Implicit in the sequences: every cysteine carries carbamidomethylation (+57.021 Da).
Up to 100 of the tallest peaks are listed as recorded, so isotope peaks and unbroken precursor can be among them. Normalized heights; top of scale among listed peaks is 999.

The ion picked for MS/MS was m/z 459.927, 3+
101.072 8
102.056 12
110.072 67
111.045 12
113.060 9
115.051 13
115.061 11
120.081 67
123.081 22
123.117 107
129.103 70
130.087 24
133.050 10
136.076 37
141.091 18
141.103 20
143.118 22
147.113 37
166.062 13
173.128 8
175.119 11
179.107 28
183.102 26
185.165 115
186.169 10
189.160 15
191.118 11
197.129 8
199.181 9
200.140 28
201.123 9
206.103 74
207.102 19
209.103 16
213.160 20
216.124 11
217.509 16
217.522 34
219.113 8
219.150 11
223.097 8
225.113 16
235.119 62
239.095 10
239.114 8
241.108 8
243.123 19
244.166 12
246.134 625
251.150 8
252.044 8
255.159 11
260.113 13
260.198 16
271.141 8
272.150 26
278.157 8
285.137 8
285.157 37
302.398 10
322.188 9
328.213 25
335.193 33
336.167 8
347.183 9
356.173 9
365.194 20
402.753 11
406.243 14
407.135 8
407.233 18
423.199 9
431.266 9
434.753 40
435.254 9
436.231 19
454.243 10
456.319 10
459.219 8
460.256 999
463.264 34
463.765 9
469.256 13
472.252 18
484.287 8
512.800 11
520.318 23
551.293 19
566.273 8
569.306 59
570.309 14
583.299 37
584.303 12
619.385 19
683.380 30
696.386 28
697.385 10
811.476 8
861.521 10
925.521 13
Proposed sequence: NLHAFLIPHTSK
Est. probability: 0.99
Mods: none
Theoretical neutral mass: 1376.7565 Da
Explained intensity: 21%
Backbone bonds with an ion: 8 of 11
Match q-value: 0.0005
Protein: Protein WWC2 (WWC2, Q6AWC2)
Residues: 724-735
Taxon: Homo sapiens
Observed mass: 1376.759 Da
Order taken from the database: N1-H3, T10-S11
Fragment annotation:
147.113 y1
335.193 y3
472.252 y4
569.306 y5
285.157 y5^2
365.194 b3
183.102 b3^2
436.231 b4
583.299 b5
696.386 b6
129.103 y1-H2O
130.087 y1-NH3
454.243 y4-H2O
551.293 y5-H2O
925.521 y8-NH3
463.264 y8-NH3^2
347.183 b3-H2O
566.273 b5-NH3
200.140 a2
322.188 internal-LHA
336.167 internal-PHT
356.173 internal-HAF
423.199 internal-PHTS
469.256 internal-LHAF
110.072 immonium H
120.081 immonium F
463.765 y8-NH3^2 M+1
570.309 y5 M+1
584.303 b5 M+1
697.385 b6 M+1

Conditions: Taxon: Homo sapiens. Recorded for this sample: strain: U2OS; material: cells; treatment: MG132 (proteasome inhibitor); dose: 10 µM; time: 4 h; medium: DMEM with 10% fetal bovine serum; extract: diGly (K-ε-GG) antibody enrichment; fraction: pool P2. Protease: trypsin. The mass spectrometer used was Q Exactive, with HCD as the fragmentation method.